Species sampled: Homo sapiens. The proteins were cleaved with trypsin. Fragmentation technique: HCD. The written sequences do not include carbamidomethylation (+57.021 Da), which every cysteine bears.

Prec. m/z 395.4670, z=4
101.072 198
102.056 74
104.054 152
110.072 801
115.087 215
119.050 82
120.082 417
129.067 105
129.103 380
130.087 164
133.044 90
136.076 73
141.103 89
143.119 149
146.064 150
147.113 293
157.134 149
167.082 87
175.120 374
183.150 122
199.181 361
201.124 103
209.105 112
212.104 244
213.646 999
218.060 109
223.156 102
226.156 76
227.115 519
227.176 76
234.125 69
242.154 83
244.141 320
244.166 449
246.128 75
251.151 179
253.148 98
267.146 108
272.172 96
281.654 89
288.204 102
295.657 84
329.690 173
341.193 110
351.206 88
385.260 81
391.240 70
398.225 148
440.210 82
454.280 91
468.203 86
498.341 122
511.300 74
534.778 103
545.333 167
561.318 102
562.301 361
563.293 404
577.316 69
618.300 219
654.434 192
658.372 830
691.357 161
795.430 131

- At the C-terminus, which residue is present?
  Arginine, symbol R.

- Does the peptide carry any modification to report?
  Modifications to report: none.

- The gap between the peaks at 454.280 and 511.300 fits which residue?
  Between the peaks lies a gap of 57.020, matching glycine (G), for which the residue mass is 57.021.

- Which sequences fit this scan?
  SRPLGCLHPCILR
Probability correct: 99%

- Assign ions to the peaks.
  imm. H (110.072), imm. C(cam) (133.044), y(1) (175.120), b(2)-NH3 (227.115), b(2) (244.141), y(2) (288.204), y(5)^2+ (329.690), b(3) (341.193), b(4) (454.280), internal GCLH (468.203), b(5) (511.300), y(8)^2+ (534.778), y(4) (561.318), y(9)^2+ (563.293), y(5) (658.372), y(6) (795.430)

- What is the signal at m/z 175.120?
  m/z 175.120 is y(1): the last residue (R), charge 1+.

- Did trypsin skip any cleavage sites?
  No site was missed.